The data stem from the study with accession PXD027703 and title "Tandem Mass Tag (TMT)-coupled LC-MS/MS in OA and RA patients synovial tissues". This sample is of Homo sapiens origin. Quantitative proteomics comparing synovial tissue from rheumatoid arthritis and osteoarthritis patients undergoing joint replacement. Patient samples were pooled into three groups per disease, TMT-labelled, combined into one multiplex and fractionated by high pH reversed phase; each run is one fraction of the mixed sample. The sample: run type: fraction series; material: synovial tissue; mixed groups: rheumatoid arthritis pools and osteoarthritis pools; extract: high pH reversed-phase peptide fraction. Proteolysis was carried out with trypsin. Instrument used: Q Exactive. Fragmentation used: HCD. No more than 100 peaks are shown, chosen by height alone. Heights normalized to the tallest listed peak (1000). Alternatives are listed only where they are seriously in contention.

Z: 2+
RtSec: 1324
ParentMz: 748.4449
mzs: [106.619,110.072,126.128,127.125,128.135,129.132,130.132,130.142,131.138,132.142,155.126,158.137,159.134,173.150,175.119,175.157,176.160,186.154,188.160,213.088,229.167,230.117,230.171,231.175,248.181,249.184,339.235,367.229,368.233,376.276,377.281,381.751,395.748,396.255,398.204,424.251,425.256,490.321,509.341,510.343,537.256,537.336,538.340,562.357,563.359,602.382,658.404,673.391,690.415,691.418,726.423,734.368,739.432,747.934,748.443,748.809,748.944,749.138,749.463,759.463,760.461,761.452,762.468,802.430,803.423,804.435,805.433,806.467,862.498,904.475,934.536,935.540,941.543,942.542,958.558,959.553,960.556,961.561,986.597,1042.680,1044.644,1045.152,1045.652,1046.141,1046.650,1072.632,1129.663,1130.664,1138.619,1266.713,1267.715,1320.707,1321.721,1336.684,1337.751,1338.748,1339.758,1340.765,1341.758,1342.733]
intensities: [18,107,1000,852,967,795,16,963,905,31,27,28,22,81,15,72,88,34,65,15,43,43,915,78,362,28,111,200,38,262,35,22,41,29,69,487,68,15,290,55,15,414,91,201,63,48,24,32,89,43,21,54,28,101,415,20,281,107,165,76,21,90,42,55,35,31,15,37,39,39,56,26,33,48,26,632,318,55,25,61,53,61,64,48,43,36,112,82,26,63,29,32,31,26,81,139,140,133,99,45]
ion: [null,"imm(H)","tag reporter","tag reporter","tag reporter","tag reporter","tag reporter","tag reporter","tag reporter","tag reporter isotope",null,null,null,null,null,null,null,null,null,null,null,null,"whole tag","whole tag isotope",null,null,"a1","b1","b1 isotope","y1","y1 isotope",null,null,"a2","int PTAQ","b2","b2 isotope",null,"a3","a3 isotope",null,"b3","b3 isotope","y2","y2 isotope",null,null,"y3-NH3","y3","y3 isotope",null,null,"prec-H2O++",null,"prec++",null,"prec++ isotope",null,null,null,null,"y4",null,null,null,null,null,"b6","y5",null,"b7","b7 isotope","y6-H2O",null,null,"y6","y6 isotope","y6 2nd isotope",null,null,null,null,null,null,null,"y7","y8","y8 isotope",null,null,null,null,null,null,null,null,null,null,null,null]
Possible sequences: {"(+229.16)-HGIPTAQWK(+229.16)": "99%"}
Elemental formula: C64[13C]8H112N16[15N]2O16; Bonds covered: 8 of 8; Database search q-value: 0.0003; Protein's organism: Homo sapiens; Order taken from the database: none